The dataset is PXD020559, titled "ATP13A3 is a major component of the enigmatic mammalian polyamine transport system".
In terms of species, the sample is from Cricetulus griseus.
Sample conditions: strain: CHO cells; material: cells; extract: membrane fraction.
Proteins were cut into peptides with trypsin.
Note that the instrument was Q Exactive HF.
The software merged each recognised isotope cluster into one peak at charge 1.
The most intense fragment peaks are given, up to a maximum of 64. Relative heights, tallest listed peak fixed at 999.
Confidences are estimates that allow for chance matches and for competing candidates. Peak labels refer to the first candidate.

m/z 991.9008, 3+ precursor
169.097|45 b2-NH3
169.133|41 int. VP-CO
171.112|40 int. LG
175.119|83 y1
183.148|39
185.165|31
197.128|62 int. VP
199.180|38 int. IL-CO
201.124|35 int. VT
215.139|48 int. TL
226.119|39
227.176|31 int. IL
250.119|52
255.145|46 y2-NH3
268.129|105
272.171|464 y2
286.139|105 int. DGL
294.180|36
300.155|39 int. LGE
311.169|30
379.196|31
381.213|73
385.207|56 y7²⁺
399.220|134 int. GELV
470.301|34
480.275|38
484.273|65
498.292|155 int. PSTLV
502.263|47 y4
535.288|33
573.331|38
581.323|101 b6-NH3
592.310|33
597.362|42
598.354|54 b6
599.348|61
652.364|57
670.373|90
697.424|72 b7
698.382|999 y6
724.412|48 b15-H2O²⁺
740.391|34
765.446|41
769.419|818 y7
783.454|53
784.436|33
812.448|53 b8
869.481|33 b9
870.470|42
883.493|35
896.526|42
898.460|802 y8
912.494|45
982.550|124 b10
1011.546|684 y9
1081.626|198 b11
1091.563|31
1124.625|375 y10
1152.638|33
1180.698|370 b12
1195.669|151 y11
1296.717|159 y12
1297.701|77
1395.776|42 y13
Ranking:
- GKLGELVDGLVVPSTLVTAILEAPVTEPR | 0.99
Modifications: none; Formula: C134H229N33O42; Calculated monoisotopic mass: 2972.6798 Da; Bond coverage: 18 of 28; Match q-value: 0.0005; Protein's organism: Cricetulus griseus; Measured neutral mass: 2972.681 Da